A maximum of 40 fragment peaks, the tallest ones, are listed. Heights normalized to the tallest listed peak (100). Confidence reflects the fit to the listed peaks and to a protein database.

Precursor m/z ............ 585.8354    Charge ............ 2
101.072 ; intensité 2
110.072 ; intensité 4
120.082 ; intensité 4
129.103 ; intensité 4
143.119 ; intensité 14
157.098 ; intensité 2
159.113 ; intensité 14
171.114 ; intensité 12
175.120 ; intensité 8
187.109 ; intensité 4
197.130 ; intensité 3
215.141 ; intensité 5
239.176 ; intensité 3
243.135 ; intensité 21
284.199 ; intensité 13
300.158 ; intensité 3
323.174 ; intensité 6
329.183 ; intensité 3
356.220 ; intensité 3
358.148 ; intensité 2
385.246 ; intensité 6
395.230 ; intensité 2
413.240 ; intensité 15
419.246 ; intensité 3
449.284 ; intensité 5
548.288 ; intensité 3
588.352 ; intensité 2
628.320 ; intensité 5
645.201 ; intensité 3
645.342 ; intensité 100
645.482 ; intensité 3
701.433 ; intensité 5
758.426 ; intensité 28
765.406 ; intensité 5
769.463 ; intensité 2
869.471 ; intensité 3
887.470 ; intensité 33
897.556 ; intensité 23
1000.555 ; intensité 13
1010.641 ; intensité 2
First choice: GLLEIPEMLR [0.99]
Monoisotopic mass: 1169.6478 Da; Intensity explained: 74%; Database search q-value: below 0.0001; Protein: ATPase involved in chromosome partitioning (DEACI_0310, A0A8S0W5B9); Location: 643-652; Protein's organism: Acididesulfobacillus acetoxydans; Observed mass: 1169.656 Da; Residues the ladder does not order: G1-L2, M8-L9
Fragment annotation:
* 175.120 = y1 +R
* 419.246 = y3 +ML
* 548.288 = y4 +E
* 645.342 = y5 +P
* 323.174 = y5 2+
* 758.426 = y6 +I
* 887.470 = y7 +E
* 1000.555 = y8 +L
* 171.114 = b2 +GL
* 284.199 = b3 +L
* 413.240 = b4 +E
* 628.320 = y5-NH3
* 395.230 = b4-H2O
* 143.119 = a2
* 385.246 = a4
* 215.141 = internal LE-CO
* 243.135 = internal LE
* 356.220 = internal LLE
Looks chimeric with: SVTMQSLIPVLLDGRK [z=3] - b2 187.109, y5 588.352, y6 701.433, y8 897.556, y9 1010.641

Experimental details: The specimen is from Acididesulfobacillus acetoxydans. Conditions of this sample: strain: DSM 29876; material: cells; medium: anoxic basal medium with glycerol and yeast extract; time: mid-exponential phase; treatment: nitrate as electron acceptor (20 mM nitrate). For digestion, trypsin was used. How were the spectra acquired? On Orbitrap Exploris 480, using HCD.